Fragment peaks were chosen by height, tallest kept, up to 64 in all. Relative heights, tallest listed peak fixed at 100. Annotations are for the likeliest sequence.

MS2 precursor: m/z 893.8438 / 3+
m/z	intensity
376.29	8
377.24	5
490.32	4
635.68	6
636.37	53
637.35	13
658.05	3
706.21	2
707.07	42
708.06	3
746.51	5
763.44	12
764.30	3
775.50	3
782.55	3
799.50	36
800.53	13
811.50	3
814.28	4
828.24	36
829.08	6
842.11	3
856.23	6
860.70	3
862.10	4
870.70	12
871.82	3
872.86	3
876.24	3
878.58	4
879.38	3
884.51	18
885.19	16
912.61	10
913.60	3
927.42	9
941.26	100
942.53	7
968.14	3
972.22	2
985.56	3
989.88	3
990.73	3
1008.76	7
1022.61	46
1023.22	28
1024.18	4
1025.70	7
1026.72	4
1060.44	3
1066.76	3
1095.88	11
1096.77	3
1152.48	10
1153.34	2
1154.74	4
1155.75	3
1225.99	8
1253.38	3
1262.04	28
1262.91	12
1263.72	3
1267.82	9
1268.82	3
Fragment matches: 376.29: y1, 490.32: b2, 636.37: y3, 637.35: y3 M+1, 707.07: b8²⁺, 763.44: b9²⁺, 799.50: y4, 800.53: y4 M+1, 811.50: b5, 828.24: b10²⁺, 870.70: y10²⁺, 884.51: b11²⁺, 912.61: y5, 913.60: y5 M+1, 941.26: b12²⁺, 985.56: y12²⁺, 1022.61: b13²⁺, 1025.70: y6, 1026.72: y6 M+1, 1095.88: y14²⁺, 1152.48: y15²⁺, 1154.74: y7, 1155.75: y7 M+1, 1267.82: y8, 1268.82: y8 M+1
Possible sequences:
1) [+229.1629]-FLGYTEK[+229.1629]DIELLYPYK[+229.1629]: 0.99
Chemical formula: C121[13C]12H202N21[15N]3O33; Error: -3.1 ppm; Bonds covered: 12 of 15; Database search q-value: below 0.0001; Protein match: Epoxide hydrolase 1 (Ephx1, P07687); Precursor neutral mass: 2678.510 Da; Stretches of unproven order: G3-Y4, K7-D8, P14-Y15

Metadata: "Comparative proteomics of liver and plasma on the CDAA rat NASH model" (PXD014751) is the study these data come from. The sample was prepared from Rattus norvegicus. Recorded for this sample: strain: Han Wistar (RjHan:WI); time: 12 weeks on diet; diet: CDAA and CSAA animals mixed in one TMT plex. Proteolytic enzyme: trypsin. Instrument: Orbitrap Fusion Lumos (fragmentation by CID). MS2 resolution: low (0.5 m/z tolerance).